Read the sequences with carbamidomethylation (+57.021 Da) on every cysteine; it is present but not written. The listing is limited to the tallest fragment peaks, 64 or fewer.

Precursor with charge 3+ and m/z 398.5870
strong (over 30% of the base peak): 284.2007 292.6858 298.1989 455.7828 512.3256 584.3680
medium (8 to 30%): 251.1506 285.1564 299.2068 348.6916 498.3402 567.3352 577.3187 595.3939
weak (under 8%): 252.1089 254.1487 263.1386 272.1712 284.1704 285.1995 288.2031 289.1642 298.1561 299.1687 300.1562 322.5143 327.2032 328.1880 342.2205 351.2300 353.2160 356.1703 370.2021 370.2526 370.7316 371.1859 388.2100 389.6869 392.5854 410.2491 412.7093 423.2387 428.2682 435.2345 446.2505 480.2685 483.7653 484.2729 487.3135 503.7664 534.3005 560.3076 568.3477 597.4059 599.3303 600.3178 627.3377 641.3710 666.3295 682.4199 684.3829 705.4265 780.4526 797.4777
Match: GILLGGVPGVRR (99%)
Modified residues: none
Elemental formula: C53H96N18O13
Calculated mass: 1192.7404 Da
Precursor mass error: -1.0 ppm
Explained intensity: 52%
Bonds covered: 7 of 11
Source protein: Alanine dehydrogenase (ald, Q1D4V2)
Protein's organism: Myxococcus xanthus
Measured neutral mass: 1192.739 Da
Residues the ladder does not order: G1-I2, G9-R12
Annotation: GVP internal (254.1487), y5-NH3^2 (284.1704), b3 (284.2007), y5^2 (292.6858), LGGV internal (327.2032), y6^2 (342.2205), y7^2 (370.7316), parent-H2O^3 (392.5854), y9^2 (455.7828), y4 (487.3135), y10^2 (512.3256), y5-NH3 (567.3352), y5 (584.3680), y8-NH3 (780.4526), y8 (797.4777)

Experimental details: The specimen is from Myxococcus xanthus DK 1622. Conditions of this sample: strain: DK1622 background; material: cells. Protein digestion was performed with trypsin. Peptides were fragmented with HCD and the spectra were recorded on Orbitrap Exploris 480.